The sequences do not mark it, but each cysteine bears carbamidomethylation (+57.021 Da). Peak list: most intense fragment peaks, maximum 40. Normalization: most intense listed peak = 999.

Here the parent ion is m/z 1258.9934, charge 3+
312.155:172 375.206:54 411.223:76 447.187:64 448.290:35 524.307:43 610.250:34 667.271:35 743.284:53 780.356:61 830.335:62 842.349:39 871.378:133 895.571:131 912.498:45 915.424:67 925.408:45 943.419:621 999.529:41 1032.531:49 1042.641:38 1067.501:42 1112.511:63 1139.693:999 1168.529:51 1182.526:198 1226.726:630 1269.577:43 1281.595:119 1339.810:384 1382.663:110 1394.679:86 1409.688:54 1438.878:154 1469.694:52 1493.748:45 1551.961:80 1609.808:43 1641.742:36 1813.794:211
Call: YPAN(deam)YGYIPQTLSGDGDPVDVLVLSPFPILAGAVVR
Probability correct: 90%
Monoisotopic mass: 3773.9556 Da
Matched intensity: 79%
Species: Cupriavidus necator
Neutral mass: 3773.958 Da
Interpreted peaks:
312.16	internal DPV
411.22	internal PVDV
447.19	b4
448.29	y9²⁺
524.31	internal PVDVL
610.25	b5
667.27	b6
830.34	b7
895.57	y9
915.42	a8
925.41	b8-H2O
943.42	b8
1042.64	y10
1139.69	y11
1168.53	b10
1226.73	y12
1269.58	b11
1339.81	y13
1382.66	b12
1438.88	y14
1469.69	b13
1551.96	y15
1641.74	b15
1813.79	b17

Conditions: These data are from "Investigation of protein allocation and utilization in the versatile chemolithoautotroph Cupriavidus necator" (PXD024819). Sample source (organism): Cupriavidus necator H16. Bead-beating lysis in urea/TEAB, DTT reduction, chloroacetamide alkylation, Lys-C and trypsin digestion, SPE cleanup; nanoLC C18 (50 cm) 90 min gradient on Q Exactive HF, data-dependent top-8 acquisition, label-free. The sample: strain: H16 (DSM 428); genome: GCA_000009285.2; material: whole cells; setting: chemostat steady state; medium: minimal medium, ammonium limitation (fructose carbon source); dilution rate: 0.25 per hour. The sample was digested using trypsin. Instrument used: Q Exactive HF. Fragmentation used: HCD.